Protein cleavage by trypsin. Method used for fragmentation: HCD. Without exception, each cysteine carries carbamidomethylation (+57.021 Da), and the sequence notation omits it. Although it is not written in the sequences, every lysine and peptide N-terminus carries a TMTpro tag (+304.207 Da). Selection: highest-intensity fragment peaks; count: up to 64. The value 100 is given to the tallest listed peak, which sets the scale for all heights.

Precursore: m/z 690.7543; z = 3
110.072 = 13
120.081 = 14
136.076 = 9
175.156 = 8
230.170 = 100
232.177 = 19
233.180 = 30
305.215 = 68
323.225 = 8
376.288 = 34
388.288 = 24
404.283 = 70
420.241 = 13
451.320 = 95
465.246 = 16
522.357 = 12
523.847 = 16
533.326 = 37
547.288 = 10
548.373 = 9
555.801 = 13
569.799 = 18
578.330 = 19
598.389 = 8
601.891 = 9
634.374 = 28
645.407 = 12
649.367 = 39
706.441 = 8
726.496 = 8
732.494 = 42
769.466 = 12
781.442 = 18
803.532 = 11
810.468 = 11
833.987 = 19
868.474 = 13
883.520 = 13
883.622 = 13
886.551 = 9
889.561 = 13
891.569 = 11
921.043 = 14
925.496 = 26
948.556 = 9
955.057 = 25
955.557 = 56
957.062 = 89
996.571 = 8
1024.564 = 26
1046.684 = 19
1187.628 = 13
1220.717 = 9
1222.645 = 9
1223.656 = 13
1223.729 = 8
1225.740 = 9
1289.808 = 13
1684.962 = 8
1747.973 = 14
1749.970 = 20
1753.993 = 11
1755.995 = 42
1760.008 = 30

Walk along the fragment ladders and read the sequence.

The precursor, m/z 690.7543 with charge state 3+, has neutral mass 2069.241 Da.

y ions, from the C-terminus, starting at water plus a proton (19.018):
y1 451.320: +432.302 = K(+304.21)
y2 883.622: +432.302 = K(+304.21)
y3 1046.684: +163.062 = Y
y(n) 1289.808: +243.124 = perhaps R + S (order unknown)
Intact peptide (MH+) less the final y ion: 780.44 = an unread stretch

b series from the N-terminal end, starting value H+ (1.007):
b1 404.283: +403.276 = V with the terminal +304.21
b2 533.326: +129.043 = E
b3 634.374: +101.048 = T
b4 781.442: +147.068 = F
b5 868.474: +87.032 = S
b6 925.496: +57.022 = G
b7 1024.564: +99.068 = V
b8 1187.628: +163.064 = Y
Gap between the last b ion and the whole peptide (MH+, less water): 864.61 = tentatively K(+304.21) + K(+304.21)

The match is VETFSGVYKK (calculated mass 2069.234 Da).

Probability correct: 99%
Annotated peaks:
mz,ion
120.081,imm F
136.076,imm Y
305.215,intact tag
376.288,a1
404.283,b1
451.320,y1
523.847,y3++
533.326,b2
601.891,y5++
634.374,b3
645.407,y6++
769.466,y8++
781.442,b4
810.468,b9++
833.987,y9++
868.474,b5
883.622,y2
925.496,b6
996.571,a7
1024.564,b7
1046.684,y3
1187.628,b8
1289.808,y6